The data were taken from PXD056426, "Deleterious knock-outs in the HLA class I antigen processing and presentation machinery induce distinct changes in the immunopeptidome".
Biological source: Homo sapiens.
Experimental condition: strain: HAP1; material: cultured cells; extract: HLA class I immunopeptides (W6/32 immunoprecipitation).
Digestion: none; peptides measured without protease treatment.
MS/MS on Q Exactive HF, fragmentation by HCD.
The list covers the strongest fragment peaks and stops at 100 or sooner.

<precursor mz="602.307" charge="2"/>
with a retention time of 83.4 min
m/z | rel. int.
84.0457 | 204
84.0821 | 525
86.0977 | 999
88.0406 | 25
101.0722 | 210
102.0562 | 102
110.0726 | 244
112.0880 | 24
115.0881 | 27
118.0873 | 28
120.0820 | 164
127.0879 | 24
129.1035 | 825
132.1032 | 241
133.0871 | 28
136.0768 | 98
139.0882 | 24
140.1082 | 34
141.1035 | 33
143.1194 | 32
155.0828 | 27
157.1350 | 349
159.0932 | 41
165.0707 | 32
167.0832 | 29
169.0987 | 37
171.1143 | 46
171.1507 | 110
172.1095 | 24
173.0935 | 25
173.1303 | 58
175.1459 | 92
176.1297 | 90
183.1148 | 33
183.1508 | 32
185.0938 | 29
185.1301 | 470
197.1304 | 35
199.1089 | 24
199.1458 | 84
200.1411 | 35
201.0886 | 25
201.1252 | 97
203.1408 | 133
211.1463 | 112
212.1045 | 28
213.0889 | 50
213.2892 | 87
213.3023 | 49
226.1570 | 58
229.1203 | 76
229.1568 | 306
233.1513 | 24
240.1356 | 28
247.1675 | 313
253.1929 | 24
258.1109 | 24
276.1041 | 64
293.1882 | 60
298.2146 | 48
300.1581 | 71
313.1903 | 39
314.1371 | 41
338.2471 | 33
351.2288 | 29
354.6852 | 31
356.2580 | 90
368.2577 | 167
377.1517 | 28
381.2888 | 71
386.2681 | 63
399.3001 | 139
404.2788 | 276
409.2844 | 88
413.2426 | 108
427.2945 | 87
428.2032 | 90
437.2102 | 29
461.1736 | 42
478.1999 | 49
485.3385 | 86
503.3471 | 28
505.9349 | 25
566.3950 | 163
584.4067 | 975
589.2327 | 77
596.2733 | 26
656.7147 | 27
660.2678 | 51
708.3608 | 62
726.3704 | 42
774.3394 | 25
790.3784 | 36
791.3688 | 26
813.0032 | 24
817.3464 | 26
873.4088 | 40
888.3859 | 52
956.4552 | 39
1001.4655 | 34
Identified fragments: 84.0457 imm(Q-NH3), 86.0977 imm(L/I), 88.0406 imm(D), 101.0722 imm(Q), 132.1032 y1, 157.1350 a2, 185.1301 b2, 203.1408 y2, 298.2146 b3, 300.1581 internal ALD, 313.1903 y3-H2O, 314.1371 internal PDT, 377.1517 internal TM(ox)Q, 413.2426 b4, 461.1736 internal PDTM(ox), 589.2327 internal PDTM(ox)Q, 660.2678 internal PDTM(ox)QA, 708.3608 b7-H2O, 726.3704 b7, 774.3394 y7-NH3, 791.3688 y7, 873.4088 b8, 888.3859 y8-H2O, 1001.4655 b9
Proposed peptides:
* IALDPDTM(ox)QAL [99%]
Bond coverage: 7 of 10 | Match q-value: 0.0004